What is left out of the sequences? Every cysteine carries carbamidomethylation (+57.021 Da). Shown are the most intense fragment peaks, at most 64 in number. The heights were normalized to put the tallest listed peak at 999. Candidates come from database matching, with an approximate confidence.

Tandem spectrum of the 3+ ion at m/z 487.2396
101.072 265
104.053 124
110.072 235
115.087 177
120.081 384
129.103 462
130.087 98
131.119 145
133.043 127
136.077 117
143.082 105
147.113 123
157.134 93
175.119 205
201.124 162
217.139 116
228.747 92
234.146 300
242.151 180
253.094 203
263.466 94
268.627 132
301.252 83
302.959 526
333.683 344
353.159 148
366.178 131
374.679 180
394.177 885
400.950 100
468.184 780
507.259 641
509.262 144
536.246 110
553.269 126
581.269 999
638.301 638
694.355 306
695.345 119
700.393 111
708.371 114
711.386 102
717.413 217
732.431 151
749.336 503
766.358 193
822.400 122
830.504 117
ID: SQHDILQMICSK - confident
PTMs: only the fixed ones
Formula: C60H102N18O20S2
Theoretical neutral mass: 1458.6959 Da
Intensity explained: 65%
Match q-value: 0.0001
Protein: Proliferation marker protein Ki-67 (MKI67, P46013)
Order taken from the database: S1-H3
Annotated peaks:
m/z 101.072: imm. Q
m/z 104.053: imm. M
m/z 110.072: imm. H
m/z 129.103: y1-18
m/z 130.087: y1-17
m/z 133.043: imm. C(cam)
m/z 147.113: y1
m/z 234.146: y2
m/z 242.151: internal LQ
m/z 253.094: internal HD
m/z 353.159: b3
m/z 366.178: internal HDI
m/z 374.679: y6-18^2
m/z 394.177: y3
m/z 468.184: b4
m/z 507.259: y4
m/z 581.269: b5
m/z 638.301: y5
m/z 694.355: b6
m/z 749.336: y6-17
m/z 766.358: y6
m/z 822.400: b7

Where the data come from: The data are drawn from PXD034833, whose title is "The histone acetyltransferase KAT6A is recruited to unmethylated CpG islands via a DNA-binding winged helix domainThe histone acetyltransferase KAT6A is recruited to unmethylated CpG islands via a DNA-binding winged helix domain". The biological material was derived from Homo sapiens. Sample conditions: strain: HEK293; material: cells; extract: FLAG immunoprecipitation. The proteins had been digested by trypsin. Acquired on Q Exactive HF with HCD.